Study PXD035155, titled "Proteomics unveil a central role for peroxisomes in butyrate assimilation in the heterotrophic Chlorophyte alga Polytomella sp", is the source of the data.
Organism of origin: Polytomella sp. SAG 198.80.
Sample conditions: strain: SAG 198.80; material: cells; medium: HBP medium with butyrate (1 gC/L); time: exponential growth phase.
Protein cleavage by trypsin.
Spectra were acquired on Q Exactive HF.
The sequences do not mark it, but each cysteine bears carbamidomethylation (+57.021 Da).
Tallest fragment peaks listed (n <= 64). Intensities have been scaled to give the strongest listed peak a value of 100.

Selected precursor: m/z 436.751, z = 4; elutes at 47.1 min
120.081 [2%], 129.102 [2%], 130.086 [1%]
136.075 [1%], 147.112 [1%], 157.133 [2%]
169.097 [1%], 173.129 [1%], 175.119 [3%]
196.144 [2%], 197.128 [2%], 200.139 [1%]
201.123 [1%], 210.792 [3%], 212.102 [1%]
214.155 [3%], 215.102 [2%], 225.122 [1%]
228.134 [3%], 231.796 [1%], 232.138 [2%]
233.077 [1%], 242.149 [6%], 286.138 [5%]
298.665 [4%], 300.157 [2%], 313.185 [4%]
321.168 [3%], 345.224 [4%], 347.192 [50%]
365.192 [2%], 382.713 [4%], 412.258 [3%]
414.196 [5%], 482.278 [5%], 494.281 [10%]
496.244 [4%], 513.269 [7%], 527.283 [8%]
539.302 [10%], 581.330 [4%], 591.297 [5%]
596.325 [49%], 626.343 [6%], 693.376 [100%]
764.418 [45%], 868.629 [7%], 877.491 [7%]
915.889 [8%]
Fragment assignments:
ion	m/z
y1 +R	175.119
y2 +G	232.138
y3 +L	345.224
y4 +H	482.278
y5 +G	539.302
y6 +G	596.325
y6(2+)	298.665
y7 +P	693.376
y7(2+)	347.192
y7(3+)	231.796
y8 +A	764.418
y8(2+)	382.713
y9 +L	877.491
b2 +VD	215.102
b3 +A	286.138
b5 +LN	513.269
b6 +L	626.343
b5-NH3	496.244
internal AP	169.097
internal LN-CO	200.139
internal PGG	212.102
internal LQ-CO	214.155
internal LN	228.134
internal LQ	242.149
internal QLA	313.185
internal GGHL	365.192
internal DALN	414.196
Putative peptide: VDALNLLQLAPGGHLGR
P(correct): 99%
Chemical formula: C77H130N24O22; Monoisotopic mass: 1742.9792 Da; Backbone bonds with an ion: 13 of 16; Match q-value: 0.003; Protein match: Large ribosomal subunit protein uL4 C-terminal domain-containing protein (PPAR00522_LOCUS1635, A0A7S0UQD0); Precursor neutral mass: 1742.975 Da; Order taken from the database: V1-D2, L4-N5, L7-Q8